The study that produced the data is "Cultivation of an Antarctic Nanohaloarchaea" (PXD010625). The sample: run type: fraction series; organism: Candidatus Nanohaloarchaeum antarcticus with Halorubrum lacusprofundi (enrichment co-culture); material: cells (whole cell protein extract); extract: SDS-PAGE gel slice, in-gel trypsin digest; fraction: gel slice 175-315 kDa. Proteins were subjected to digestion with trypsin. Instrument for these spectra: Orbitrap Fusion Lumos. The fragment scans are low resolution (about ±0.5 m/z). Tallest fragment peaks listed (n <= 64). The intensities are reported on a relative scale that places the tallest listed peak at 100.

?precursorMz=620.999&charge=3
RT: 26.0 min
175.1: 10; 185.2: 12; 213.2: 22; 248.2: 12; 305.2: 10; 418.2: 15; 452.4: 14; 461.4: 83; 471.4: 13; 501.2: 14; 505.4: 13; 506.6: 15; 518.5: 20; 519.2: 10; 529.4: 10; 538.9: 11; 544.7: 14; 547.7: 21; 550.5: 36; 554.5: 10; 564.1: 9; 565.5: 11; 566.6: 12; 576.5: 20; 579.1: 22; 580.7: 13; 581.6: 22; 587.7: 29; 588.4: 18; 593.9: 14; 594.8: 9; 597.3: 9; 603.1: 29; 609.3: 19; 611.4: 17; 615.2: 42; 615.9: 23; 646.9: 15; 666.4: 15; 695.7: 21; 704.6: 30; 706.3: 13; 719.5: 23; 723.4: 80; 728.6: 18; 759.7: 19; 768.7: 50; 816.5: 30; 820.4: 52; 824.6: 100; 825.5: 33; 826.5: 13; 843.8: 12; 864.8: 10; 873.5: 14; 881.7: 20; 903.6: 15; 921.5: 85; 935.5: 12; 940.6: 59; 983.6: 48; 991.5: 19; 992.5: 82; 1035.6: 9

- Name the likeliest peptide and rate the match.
  VLLKDEGANPTGTFKDR (prob. 0.99)

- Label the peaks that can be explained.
  y1 175.1 | a2 185.2 | b2 213.2 | y3 418.2 | y8(2+) 461.4 | y9(2+) 518.5 | y15(3+) 550.5 | y4 565.5 | precursor-18(3+) 615.2 | y12(2+) 646.9 | y5 666.4 | y13(2+) 704.6 | y6 723.4 | y14(2+) 768.7 | y7 or y15(2+) 824.6 | y16(2+) 881.7 | y8 921.5 | b9 940.6 | y9 1035.6